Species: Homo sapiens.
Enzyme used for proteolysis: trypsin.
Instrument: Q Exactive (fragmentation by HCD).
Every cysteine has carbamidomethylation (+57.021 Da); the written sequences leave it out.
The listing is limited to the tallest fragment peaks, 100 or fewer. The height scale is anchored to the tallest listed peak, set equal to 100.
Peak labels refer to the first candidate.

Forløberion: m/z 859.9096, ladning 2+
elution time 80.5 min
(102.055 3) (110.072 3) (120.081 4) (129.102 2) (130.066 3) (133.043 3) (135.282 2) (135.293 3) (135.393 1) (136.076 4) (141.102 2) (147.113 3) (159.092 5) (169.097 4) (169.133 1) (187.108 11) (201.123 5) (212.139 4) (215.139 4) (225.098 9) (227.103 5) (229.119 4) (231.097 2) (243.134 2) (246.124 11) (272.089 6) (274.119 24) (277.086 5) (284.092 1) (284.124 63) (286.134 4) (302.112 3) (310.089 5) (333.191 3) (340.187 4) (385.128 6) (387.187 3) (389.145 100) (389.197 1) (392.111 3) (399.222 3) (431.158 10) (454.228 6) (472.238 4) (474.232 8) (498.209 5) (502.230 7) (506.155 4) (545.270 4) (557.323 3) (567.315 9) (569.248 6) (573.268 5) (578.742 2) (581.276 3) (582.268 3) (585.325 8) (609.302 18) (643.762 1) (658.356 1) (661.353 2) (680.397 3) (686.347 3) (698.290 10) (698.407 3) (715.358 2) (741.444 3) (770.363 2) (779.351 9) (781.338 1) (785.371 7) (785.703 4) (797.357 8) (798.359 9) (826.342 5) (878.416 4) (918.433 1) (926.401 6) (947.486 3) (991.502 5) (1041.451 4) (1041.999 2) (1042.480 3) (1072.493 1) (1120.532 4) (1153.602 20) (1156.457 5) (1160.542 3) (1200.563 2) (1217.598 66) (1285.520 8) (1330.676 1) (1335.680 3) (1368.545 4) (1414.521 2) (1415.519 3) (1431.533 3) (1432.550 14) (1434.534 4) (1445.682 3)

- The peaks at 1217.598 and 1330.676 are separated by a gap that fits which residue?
  The gap is 113.078, which matches leucine or isoleucine (L/I), residue mass 113.084.

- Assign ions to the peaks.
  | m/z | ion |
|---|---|
| 147.113 | y1 +K |
| 333.191 | y2 +W |
| 779.351 | y6 |
| 878.416 | y7 +V |
| 991.502 | y8 +L |
| 1120.532 | y9 +E |
| 1217.598 | y10 +P |
| 609.302 | y10 2+ |
| 1330.676 | y11 +I |
| 274.119 | b2 +SW |
| 389.145 | b3 +D |
| 502.230 | b4 +I |
| 129.102 | y1-H2O |
| 1153.602 | y10-CH4SO |
| 1200.563 | y10-NH3 |
| 581.276 | b5-H2O |
| 246.124 | a2 |
| 474.232 | a4 |
| 340.187 | IPE internal |
| 102.055 | imm. E |
| 159.092 | imm. W |

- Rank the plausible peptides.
  #1 SWDIPELVNM[Oxidation]GQWK (near certain, 99%)

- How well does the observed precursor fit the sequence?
  Error in ppm: -5.1 (calculated m/z 859.9140).

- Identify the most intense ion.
  The ion b3 accounts for m/z 389.145: the first 3 residues (SWD), charge 1+.